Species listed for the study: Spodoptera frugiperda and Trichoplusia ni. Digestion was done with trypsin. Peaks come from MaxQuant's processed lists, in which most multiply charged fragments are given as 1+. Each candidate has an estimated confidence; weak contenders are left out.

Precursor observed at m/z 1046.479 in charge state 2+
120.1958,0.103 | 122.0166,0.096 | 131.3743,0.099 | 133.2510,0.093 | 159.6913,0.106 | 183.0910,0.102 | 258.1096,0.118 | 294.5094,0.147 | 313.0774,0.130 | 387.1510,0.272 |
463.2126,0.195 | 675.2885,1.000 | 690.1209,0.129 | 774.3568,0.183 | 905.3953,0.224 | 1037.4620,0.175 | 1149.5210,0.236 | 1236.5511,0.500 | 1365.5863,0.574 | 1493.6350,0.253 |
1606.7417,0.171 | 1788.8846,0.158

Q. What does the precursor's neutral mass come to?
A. First m/z − 1.00728, then × 2: 2090.943 Da.

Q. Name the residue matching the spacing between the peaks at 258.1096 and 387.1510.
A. Delta = 129.0414; match: glutamate (E) (residue mass 129.0426).

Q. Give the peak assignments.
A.
463.21 → y3+
675.29 → y5+
774.36 → y6+
905.40 → y7+
1149.52 → y9+
1236.55 → y10+
1365.59 → y11+
1606.74 → y13+
258.11 → b2+
387.15 → b3+
1037.46 → p-H2O++

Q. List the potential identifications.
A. QEEVLQESLMMVPDC[Carbamidomethyl]QR (prob. 0.99)

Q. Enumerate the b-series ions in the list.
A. b2 and b3.

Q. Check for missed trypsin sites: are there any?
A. Count: 0.

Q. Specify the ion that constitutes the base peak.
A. m/z: 675.2885 | Ion: y5+ | Description: the last 5 residues (PDCQR), charge 1+

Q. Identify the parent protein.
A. Tubulin-specific chaperone A (LOC126910587, A0A9R0DC61, Spodoptera frugiperda), residues 53 to 69; it is shared, with other genes numbering 1.